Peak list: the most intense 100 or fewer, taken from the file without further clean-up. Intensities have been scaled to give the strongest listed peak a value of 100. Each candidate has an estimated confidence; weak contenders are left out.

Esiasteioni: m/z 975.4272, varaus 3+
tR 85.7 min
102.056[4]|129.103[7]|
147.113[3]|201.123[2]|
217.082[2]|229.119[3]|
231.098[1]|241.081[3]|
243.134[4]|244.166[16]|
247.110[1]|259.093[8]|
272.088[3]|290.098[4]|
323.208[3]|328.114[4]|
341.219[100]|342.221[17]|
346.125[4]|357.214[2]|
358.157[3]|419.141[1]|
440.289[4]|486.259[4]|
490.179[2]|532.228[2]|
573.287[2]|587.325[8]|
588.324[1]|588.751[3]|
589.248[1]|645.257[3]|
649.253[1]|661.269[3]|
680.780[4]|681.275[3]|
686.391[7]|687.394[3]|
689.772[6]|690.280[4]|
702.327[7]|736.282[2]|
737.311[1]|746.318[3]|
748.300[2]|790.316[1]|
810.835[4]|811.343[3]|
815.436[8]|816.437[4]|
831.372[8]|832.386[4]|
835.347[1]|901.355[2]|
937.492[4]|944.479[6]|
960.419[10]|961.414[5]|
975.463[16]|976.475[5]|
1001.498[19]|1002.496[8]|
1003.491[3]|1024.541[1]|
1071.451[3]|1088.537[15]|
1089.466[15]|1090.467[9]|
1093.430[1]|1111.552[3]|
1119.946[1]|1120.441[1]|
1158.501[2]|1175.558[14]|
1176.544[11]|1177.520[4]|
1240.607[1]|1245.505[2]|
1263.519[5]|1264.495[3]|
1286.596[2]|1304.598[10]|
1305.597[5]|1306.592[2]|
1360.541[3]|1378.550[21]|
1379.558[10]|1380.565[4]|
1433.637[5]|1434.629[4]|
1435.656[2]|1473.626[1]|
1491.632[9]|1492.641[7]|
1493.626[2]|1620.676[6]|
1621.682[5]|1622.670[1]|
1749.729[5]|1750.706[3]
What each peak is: 102.056 -> E immonium, 129.103 -> y1-H2O, 147.113 -> y1, 201.123 -> int. VE-CO, 217.082 -> int. ES, 229.119 -> int. VE, 231.098 -> int. EE-CO, 241.081 -> int. EE-H2O, 243.134 -> int. LE, 244.166 -> y2, 247.110 -> int. VM[Oxidation], 259.093 -> int. EE, 272.088 -> int. SSD-H2O, 290.098 -> int. SSD, 323.208 -> y3-H2O, 328.114 -> int. EES-H2O, 341.219 -> y3, 342.221 -> y3 iso1, 346.125 -> int. EES, 357.214 -> b3, 419.141 -> int. ESSD, 440.289 -> y4, 486.259 -> b4, 573.287 -> b5, 587.325 -> y5, 588.324 -> y5 iso1, 588.751 -> b10 2+, 589.248 -> b10 2+ iso1, 680.780 -> b12-H2O 2+, 681.275 -> b12-H2O 2+ iso1, 686.391 -> y6, 687.394 -> y6 iso1, 689.772 -> b12 2+, 702.327 -> b6, 737.311 -> b13-H2O 2+, 746.318 -> b13 2+, 810.835 -> b14 2+, 811.343 -> b14 2+ iso1, 815.436 -> y7, 816.437 -> y7 iso1, 831.372 -> b7, 944.479 -> y8, 960.419 -> b8, 961.414 -> b8 iso1, 1001.498 -> y9, 1002.496 -> y9 iso1, 1003.491 -> y9 iso2, 1071.451 -> b9-H2O, 1088.537 -> y10, 1089.466 -> b9, 1090.467 -> b9 iso1, 1119.946 -> b20 2+, 1120.441 -> b20 2+ iso1, 1158.501 -> b10-H2O, 1175.558 -> y11, 1240.607 -> y12-CH4SO, 1245.505 -> b11-H2O, 1263.519 -> b11, 1286.596 -> y12-H2O, 1304.598 -> y12, 1305.597 -> y12 iso1, 1306.592 -> y12 iso2, 1360.541 -> b12-H2O, 1378.550 -> b12, 1379.558 -> b12 iso1, 1380.565 -> b12 iso2, 1433.637 -> y13, 1434.629 -> y13 iso1, 1473.626 -> b13-H2O, 1491.632 -> b13, 1492.641 -> b13 iso1, 1620.676 -> b14, 1621.682 -> b14 iso1, 1749.729 -> b15
Possible peptides:
1. KVEESEEEESSDLEESSGEEVM[Oxidation]VPPK (prob. 99%)
Elemental formula: C119H190N28O55S
Theoretical neutral mass: 2923.2652 Da
Precursor error: -1.9 ppm
Bond coverage: 23 of 25
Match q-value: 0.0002
Source protein: Nucleolin (NCL, P15771)
Residues: 23-48
Protein's organism: Gallus gallus
Precursor neutral mass: 2923.260 Da

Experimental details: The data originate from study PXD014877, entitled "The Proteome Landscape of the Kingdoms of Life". Conditions of this sample: organism: Gallus gallus; fraction: high-pH fraction 7. Protease for the digest: trypsin. Fragment spectra were generated by HCD and measured on Q Exactive.